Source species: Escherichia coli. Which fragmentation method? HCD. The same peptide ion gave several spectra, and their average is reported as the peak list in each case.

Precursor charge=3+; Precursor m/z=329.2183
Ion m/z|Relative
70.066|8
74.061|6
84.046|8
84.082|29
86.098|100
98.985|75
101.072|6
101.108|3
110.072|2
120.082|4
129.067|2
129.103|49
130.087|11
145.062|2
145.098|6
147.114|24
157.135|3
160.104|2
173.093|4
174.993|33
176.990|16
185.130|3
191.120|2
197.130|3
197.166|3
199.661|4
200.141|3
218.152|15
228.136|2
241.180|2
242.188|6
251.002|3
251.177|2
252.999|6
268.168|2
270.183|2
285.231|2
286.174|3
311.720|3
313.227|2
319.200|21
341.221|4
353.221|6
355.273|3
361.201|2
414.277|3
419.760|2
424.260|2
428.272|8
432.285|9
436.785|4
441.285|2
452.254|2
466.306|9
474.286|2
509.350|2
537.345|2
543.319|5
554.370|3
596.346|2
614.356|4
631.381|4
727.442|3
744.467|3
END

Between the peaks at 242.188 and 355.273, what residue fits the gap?
The gap amounts to 113.085; the matching residue is leucine or isoleucine (L/I) at residue mass 113.084.

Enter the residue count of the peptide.
9 residues in total.

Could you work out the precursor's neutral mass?
A neutral mass of 984.633 Da follows from (m/z − 1.00728) × 3.

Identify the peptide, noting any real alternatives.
{"LKLAQLTAK": 0.99}

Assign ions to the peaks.
147.114 [y1] | 74.061 [y1(2+)] | 218.152 [y2] | 319.200 [y3] | 160.104 [y3(2+)] | 432.285 [y4] | 631.381 [y6] | 744.467 [y7] | 436.785 [y8(2+)] | 242.188 [b2] | 355.273 [b3] | 554.370 [b5] | 129.103 [y1-H2O] | 130.087 [y1-NH3] | 200.141 [y2-H2O] | 414.277 [y4-H2O] | 543.319 [y5-NH3] | 614.356 [y6-NH3] | 727.442 [y7-NH3] | 428.272 [y8-NH3(2+)] | 537.345 [b5-NH3] | 145.098 [internal-TA-CO] | 157.135 [internal-LA-CO] | 173.093 [internal-TA] | 185.130 [internal-LA] | 268.168 [internal-LTA-H2O] | 286.174 [internal-LTA] | 313.227 [internal-KLA] | 441.285 [internal-KLAQ] | 84.046 [imm Q-NH3] | 84.082 [imm K-NH3] | 86.098 [imm L/I] | 101.072 [imm Q] | 101.108 [imm K]

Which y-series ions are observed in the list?
y1, y2, y3, y4, y6, y7 and y8.